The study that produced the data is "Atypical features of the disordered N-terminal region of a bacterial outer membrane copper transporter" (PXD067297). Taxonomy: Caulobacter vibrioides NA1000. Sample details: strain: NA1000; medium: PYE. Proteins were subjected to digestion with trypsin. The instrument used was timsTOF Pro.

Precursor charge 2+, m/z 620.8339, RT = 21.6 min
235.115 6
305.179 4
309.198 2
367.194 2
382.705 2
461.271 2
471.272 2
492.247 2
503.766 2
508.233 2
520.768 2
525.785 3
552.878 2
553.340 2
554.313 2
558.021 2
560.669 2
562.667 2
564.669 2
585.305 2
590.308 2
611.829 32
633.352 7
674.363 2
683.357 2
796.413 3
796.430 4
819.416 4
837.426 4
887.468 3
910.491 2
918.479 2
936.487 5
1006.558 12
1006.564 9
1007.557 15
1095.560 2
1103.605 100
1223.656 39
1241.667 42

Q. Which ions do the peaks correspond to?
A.
235.115	b2
305.179	y3
461.271	y5
590.308	b5-H2O
611.829	precursor-H2O++
633.352	y7
796.413	y8
819.416	b8-H2O
837.426	b8
918.479	b9-H2O
936.487	b9
1006.558	y10
1007.557	y10 13C
1103.605	y11

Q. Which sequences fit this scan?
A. HPPLYTAGVSAK [very strong, 99%]